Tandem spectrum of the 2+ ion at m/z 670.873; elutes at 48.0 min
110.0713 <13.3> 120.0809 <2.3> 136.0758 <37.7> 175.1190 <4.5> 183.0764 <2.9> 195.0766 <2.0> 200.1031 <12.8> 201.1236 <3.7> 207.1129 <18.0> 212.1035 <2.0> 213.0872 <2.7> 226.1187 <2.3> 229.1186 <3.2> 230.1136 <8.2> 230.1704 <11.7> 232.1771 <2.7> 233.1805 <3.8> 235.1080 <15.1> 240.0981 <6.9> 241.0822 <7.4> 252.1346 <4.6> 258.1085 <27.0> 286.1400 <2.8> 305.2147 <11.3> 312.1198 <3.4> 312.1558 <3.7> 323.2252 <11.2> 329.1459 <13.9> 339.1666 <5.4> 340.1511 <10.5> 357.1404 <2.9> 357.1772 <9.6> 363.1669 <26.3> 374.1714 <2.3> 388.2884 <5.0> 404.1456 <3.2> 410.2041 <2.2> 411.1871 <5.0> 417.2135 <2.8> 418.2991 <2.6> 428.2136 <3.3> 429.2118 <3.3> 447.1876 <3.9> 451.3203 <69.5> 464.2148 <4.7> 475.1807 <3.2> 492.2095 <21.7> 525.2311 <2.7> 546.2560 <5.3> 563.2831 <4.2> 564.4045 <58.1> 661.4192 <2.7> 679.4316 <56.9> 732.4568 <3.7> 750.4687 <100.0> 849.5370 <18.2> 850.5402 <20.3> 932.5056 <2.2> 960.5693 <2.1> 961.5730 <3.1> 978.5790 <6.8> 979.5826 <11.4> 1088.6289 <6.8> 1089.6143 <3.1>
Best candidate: YAQEVADLK[+304.2071]
Probability correct: 0.99
Cleavages seen: 7 of 8
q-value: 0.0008
Protein: CAP-Gly domain-containing linker protein 2 (Clip2, O55156)
Location: 589-597
Observed mass: 1339.731 Da
Order taken from the database: Y1-A2
Annotation:
136.0758 Imm-Y
200.1031 int AQ
201.1236 int EV-CO
207.1129 a2
229.1186 int EV
230.1136 int QE-CO
235.1080 b2
240.0981 int QE-H2O
258.1085 int QE
286.1400 int VAD
305.2147 intact tag
329.1459 int AQE
339.1666 int QEV-H2O
357.1772 int QEV
363.1669 b3
428.2136 int AQEV
451.3203 y1
464.2148 a4
475.1807 b4-NH3
492.2095 b4
564.4045 y2
661.4192 y3-H2O
679.4316 y3
732.4568 y4-H2O
750.4687 y4
849.5370 y5
960.5693 y6-H2O
978.5790 y6
1088.6289 y7-H2O
1089.6143 y7-NH3

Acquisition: Origin (species): Rattus norvegicus. Cleavage enzyme: trypsin. Instrument | Q Exactive HF.